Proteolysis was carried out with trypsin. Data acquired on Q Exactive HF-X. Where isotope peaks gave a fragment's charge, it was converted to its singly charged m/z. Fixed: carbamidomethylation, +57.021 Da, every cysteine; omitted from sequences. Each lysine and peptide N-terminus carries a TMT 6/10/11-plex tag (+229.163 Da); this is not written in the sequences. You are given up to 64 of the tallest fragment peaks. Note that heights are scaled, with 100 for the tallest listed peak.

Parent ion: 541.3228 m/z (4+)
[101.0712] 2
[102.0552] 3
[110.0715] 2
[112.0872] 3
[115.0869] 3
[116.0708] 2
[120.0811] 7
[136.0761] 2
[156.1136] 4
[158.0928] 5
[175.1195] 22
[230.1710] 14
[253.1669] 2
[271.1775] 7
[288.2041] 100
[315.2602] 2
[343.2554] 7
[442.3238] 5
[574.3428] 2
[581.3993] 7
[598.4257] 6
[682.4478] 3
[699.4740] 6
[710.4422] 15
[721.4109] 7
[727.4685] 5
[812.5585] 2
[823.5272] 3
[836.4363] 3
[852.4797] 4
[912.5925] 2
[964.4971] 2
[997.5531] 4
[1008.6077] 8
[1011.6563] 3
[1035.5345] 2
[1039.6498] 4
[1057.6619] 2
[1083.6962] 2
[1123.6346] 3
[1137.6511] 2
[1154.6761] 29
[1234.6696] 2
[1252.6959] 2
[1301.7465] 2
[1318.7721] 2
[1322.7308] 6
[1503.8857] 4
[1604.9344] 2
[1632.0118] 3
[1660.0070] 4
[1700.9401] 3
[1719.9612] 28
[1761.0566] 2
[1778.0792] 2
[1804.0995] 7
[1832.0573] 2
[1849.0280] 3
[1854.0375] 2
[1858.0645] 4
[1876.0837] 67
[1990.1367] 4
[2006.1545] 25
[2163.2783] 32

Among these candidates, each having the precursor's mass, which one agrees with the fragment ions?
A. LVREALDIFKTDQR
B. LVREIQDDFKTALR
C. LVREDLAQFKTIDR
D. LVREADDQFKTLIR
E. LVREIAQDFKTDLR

It is E, LVREIAQDFKTDLR.

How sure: 99%
Fragment assignments:
288.20 y2
1154.68 b8
175.12 y1
710.44 b4-NH3
230.17 whole tag
1008.61 y6
271.18 y2-NH3
721.41 int DFKT
120.08 immonium F
581.40 b3-NH3
343.26 b1
1322.73 y9
699.47 a4
598.43 b3
727.47 b4
158.09 y1-NH3
442.32 b2
1039.65 b7
1858.06 b12-NH3
112.09 immonium R-NH3
102.06 immonium E
1123.63 y7
1011.66 a7
823.53 b5-NH3
1301.75 b9
1137.65 b8-NH3
574.34 int KTD
101.07 immonium Q
1234.67 y8-NH3
315.26 a1